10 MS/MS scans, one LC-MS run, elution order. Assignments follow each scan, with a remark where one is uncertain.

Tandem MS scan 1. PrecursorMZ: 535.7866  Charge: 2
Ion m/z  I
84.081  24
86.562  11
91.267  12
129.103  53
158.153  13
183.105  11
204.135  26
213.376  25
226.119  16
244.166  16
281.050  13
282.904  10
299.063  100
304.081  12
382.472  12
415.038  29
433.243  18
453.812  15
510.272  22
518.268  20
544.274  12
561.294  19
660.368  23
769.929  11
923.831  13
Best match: [Gln->pyro-Glu]-QGNKVQTQGK
Posterior probability: 80%
Not ruled out: none of these (20%)
Neutral mass: 1069.559 Da
Ion assignments: K-17 immonium (84.081), y1-18 (129.103), y2 (204.135), y4 (433.243), b5 (510.272), y5-17 (544.274), y5 (561.294), y6 (660.368)

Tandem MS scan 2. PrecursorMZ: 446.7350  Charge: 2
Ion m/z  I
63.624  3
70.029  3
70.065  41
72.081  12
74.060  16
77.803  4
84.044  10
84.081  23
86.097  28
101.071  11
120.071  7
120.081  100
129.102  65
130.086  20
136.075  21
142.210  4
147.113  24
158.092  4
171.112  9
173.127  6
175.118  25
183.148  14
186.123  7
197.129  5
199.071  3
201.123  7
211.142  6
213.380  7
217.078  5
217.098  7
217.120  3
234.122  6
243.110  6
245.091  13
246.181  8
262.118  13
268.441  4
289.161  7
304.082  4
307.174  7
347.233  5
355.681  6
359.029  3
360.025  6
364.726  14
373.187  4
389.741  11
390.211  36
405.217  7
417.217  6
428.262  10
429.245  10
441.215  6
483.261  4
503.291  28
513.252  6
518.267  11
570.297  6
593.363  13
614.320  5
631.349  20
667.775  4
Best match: FNQLTNR
Posterior probability: 90%
Chemical formula: C38H61N13O12
Theoretical neutral mass: 891.4563 Da
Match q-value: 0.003
Neutral mass: 891.455 Da
Order not fixed by the main ion series: F1-N2
Ion assignments: T immonium (74.060), Q-17 immonium (84.044), L/I immonium (86.097), Q immonium (101.071), F immonium (120.081), y1-17 (158.092), y1 (175.118), a2 (234.122), b2-17 (245.091), b2 (262.118), y2 (289.161), y5-18(2+) (307.174), y3 (390.211), y4 (503.291), y5-17 (614.320), y5 (631.349)

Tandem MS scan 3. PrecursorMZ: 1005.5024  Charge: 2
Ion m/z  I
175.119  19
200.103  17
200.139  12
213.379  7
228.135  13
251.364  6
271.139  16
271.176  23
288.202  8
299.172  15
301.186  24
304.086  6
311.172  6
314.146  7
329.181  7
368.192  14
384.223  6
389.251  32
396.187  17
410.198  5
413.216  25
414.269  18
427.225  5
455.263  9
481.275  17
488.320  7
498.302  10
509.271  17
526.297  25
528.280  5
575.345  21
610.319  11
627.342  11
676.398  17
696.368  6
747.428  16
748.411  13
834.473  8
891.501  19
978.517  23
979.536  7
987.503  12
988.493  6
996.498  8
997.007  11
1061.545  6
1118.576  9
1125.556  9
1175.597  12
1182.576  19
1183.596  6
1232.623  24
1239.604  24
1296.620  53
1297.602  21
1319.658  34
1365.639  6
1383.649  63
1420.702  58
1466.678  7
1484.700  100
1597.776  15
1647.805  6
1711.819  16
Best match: AAGVNITSGGGM[Oxidation]SGSATSVTIR
Posterior probability: 99%
Chemical formula: C80H140N26O32S
Theoretical neutral mass: 2008.9848 Da
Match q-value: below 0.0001
Neutral mass: 2008.990 Da
Order not fixed by the main ion series: A1-G3
Ion assignments: y1 (175.119), b3 (200.103), int NI-28 (200.139), int NI (228.135), int GVN (271.139), y2-17 (271.176), y2 (288.202), b4 (299.172), int NIT-18 (311.172), int NIT (329.181), int GVNI (384.223), y3 (389.251), b5-17 (396.187), b5 (413.216), y4 (488.320), a6 (498.302), b6-17 (509.271), b6 (526.297), y5 (575.345), b7-17 (610.319), b7 (627.342), y6 (676.398), b8-18 (696.368), y7 (747.428), y8 (834.473), y9 (891.501), y10 (978.517), precursor-18(2+) (996.498), precursor-18(2+) 13C (997.007), y12-64 (1118.576), y11 (1125.556), y13-64 (1175.597), y12 (1182.576), y14-64 (1232.623), y13 (1239.604), y14 (1296.620), y15-64 (1319.658), y15-18 (1365.639), y15 (1383.649), y16-64 (1420.702), y16-18 (1466.678), y16 (1484.700), y17 (1597.776), y18 (1711.819)

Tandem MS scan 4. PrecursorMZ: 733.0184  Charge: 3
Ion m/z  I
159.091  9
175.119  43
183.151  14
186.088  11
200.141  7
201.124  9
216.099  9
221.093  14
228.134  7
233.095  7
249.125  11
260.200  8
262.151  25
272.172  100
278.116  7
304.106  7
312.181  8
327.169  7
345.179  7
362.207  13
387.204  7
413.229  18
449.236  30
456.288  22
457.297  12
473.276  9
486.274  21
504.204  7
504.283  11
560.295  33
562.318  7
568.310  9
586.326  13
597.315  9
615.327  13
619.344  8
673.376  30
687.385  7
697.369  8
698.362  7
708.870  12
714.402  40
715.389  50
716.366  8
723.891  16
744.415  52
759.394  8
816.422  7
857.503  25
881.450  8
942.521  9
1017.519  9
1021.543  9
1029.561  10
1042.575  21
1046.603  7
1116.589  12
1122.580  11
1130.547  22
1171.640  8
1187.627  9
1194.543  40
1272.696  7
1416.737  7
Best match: no confident match
Neutral mass: 2196.033 Da

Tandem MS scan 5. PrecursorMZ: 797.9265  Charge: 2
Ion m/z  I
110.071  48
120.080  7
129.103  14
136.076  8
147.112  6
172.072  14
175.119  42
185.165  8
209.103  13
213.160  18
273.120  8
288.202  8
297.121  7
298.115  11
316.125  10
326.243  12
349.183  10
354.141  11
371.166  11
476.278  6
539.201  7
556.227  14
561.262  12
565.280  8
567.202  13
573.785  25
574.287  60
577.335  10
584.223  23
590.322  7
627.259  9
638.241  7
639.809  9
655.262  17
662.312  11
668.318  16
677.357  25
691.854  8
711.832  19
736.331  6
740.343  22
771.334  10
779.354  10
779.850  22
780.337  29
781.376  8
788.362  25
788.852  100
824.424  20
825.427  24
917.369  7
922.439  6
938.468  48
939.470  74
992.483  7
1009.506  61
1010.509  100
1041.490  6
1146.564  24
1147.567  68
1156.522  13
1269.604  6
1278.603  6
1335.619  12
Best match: IVLIDEIHTPDSSR
Posterior probability: 99%
Chemical formula: C69H115N19O24
Theoretical neutral mass: 1593.8362 Da
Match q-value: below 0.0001
Neutral mass: 1593.838 Da
Order not fixed by the main ion series: I1-V2, E6-H8, P10-D11
Ion assignments: H immonium (110.071), y1 (175.119), a2 (185.165), b2 (213.160), b3 (326.243), y3 (349.183), y5 (561.262), y6 (662.312), y12(2+) (691.854), y9 (1041.490), y10 (1156.522), y11 (1269.604)

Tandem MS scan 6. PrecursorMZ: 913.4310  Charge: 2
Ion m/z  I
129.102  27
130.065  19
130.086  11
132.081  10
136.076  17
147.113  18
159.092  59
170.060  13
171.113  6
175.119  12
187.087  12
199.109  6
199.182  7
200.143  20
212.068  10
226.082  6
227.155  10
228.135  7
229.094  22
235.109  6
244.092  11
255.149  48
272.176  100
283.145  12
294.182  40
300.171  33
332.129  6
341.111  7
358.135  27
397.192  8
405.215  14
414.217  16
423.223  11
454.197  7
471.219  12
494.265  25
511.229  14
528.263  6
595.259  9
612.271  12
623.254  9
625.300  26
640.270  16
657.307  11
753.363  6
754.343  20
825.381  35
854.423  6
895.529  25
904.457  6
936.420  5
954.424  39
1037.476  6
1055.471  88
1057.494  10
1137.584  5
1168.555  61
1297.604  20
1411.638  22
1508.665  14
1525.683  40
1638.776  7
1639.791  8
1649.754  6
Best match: no reliable match
Neutral mass: 1824.847 Da

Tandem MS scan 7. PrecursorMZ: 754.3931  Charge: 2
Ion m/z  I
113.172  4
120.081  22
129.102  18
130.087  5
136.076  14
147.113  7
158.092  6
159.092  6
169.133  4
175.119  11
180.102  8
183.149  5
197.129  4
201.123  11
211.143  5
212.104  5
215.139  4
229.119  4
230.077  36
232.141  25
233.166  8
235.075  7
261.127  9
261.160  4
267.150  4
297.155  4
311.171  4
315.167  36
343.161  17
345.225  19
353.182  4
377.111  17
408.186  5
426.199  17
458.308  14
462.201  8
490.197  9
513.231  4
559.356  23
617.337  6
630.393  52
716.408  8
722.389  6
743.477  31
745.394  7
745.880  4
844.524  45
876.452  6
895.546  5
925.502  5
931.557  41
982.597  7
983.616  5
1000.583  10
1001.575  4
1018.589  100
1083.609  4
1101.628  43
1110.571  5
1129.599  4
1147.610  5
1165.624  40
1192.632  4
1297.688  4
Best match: GGDIM[Oxidation]SSTIATLLGR
Posterior probability: 99%
Chemical formula: C62H110N18O23S
Theoretical neutral mass: 1506.7712 Da
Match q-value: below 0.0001
Neutral mass: 1506.772 Da
Order not fixed by the main ion series: G1-D3
Ion assignments: y1-17 (158.092), y1 (175.119), int TI-18 (197.129), int DI-28 (201.123), int TI (215.139), int DI (229.119), b3 (230.077), y2 (232.141), int M[Oxidation]S (235.075), int IM[Oxidation] (261.127), a4 (315.167), b4 (343.161), y3 (345.225), b5-64 (426.199), y4 (458.308), a5 (462.201), b5 (490.197), b6-64 (513.231), y5 (559.356), y6 (630.393), precursor-64(2+) (722.389), y7 (743.477), precursor-18(2+) (745.394), precursor-17(2+) (745.880), y8 (844.524), y9 (931.557), y10-18 (1000.583), y10 (1018.589), y11-64 (1101.628), y11-18 (1147.610), y11 (1165.624)

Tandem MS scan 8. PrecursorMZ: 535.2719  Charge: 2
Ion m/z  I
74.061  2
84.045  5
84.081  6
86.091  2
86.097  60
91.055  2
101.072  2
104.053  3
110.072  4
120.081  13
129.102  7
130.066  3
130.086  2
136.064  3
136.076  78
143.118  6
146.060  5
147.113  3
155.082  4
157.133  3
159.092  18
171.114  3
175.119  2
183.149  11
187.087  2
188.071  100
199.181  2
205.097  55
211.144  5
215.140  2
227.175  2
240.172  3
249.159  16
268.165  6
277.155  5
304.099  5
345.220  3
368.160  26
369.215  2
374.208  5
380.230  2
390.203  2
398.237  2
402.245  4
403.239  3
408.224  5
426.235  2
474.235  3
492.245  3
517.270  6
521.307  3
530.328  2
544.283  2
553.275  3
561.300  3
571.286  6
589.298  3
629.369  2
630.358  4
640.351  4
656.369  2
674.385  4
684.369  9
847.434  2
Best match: YLGTGPIYW
Posterior probability: 80%
Not ruled out: none of these (20%)
Neutral mass: 1068.529 Da
Ion assignments: T immonium (74.061), L/I immonium (86.097), Y immonium (136.076), int LG-28 (143.118), int GP (155.082), W immonium (159.092), int LG (171.114), int PI-28 (183.149), y1-18 (187.087), y1 (205.097), int PI (211.144), a2 (249.159), int GPI (268.165), b2 (277.155), y2 (368.160), int TGPI (369.215), int PIY (374.208), b5-18 (474.235), b5 (492.245), a6 (561.300), b6-18 (571.286), b6 (589.298), b7-18 (684.369), b8-18 (847.434)

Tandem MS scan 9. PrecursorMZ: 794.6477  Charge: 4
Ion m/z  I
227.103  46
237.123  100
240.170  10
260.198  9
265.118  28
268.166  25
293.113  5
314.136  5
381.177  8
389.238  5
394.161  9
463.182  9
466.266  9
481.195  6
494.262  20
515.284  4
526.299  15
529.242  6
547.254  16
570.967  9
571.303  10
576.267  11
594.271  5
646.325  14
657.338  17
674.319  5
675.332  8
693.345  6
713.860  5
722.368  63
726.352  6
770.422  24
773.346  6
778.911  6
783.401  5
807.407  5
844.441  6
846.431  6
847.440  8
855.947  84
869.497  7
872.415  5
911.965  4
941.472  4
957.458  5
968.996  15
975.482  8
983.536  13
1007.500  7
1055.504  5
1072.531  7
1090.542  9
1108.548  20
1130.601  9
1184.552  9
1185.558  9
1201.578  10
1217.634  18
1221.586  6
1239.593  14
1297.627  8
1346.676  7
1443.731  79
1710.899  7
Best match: TYESIVKGETMPEPGLPESFNVLMHELK
Posterior probability: 99%
Chemical formula: C142H223N33O45S2
Theoretical neutral mass: 3174.5617 Da
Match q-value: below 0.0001
Neutral mass: 3174.562 Da
Order not fixed by the main ion series: T1-Y2, K7-E9, P12-E13, P14-G15, L27-K28
Ion assignments: int PE (227.103), a2 (237.123), y2 (260.198), b2 (265.118), int PGL (268.166), int YE (293.113), int PES (314.136), int PEPG (381.177), y3 (389.238), b3 (394.161), b4-18 (463.182), b4 (481.195), int PEPGL (494.262), y4 (526.299), y15(3+) (570.967), y15(3+) 13C (571.303), b5-18 (576.267), b5 (594.271), y5 (657.338), int PESFNV (674.319), b6-18 (675.332), b6 (693.345), y12-17(2+) (713.860), y12(2+) (722.368), y6 (770.422), y13(2+) (778.911), y15-17(2+) (847.440), y15(2+) (855.947), y7 (869.497), y17(2+) (968.996), y8 (983.536), b9 (1007.500), b10-18 (1090.542), b10 (1108.548), y9 (1130.601), y10 (1217.634), b11-18 (1221.586), b11 (1239.593), y11 (1346.676), y12 (1443.731), y15 (1710.899)

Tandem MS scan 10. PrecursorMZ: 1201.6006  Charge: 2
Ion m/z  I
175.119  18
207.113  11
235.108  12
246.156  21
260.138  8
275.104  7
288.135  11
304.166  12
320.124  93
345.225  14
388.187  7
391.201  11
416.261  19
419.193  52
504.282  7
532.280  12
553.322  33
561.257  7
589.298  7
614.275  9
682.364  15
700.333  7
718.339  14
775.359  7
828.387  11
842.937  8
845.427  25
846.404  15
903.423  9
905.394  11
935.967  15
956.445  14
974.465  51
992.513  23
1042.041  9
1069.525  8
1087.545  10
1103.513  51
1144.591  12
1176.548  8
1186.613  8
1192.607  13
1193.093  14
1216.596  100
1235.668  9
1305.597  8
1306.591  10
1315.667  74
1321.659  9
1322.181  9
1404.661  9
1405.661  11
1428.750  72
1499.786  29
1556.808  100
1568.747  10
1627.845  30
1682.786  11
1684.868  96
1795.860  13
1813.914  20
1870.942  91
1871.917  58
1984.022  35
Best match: DGFVLGEGAGALVLEEYEHAVAR
Posterior probability: 99%
Chemical formula: C107H164N28O35
Theoretical neutral mass: 2401.1914 Da
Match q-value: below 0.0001
Neutral mass: 2401.187 Da
Order not fixed by the main ion series: D1-F3
Ion assignments: y1 (175.119), y2 (246.156), int GFV (304.166), b3 (320.124), y3 (345.225), a4 (391.201), y4 (416.261), b4 (419.193), a5 (504.282), b5 (532.280), y5 (553.322), b6 (589.298), y6 (682.364), b7-18 (700.333), b7 (718.339), b8 (775.359), b9-18 (828.387), y16(2+) (842.937), y7 (845.427), b9 (846.404), b10 (903.423), y18(2+) (935.967), b11-18 (956.445), b11 (974.465), y19(2+) (992.513), y20(2+) (1042.041), b12-18 (1069.525), b12 (1087.545), y9 (1103.513), b13 (1186.613), precursor-18(2+) (1192.607), precursor-17(2+) (1193.093), y10 (1216.596), y11 (1315.667), b15 (1428.750), y13 (1499.786), y14 (1556.808), y15 (1627.845), y16 (1684.868), y17 (1813.914), y18 (1870.942), y19 (1984.022)

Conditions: Source organism: Maribacter sp. MAR_2009_72. Conditions of this sample: strain: MAR_2009_72 (DSM 29384); material: cells; medium: HaHa_100V with 0.3 g/L casamino acids; treatment: galactose; dose: 2 g/L; time: harvest at OD600 0.25. Proteolysis: trypsin. Run on Q Exactive HF, fragmented with HCD.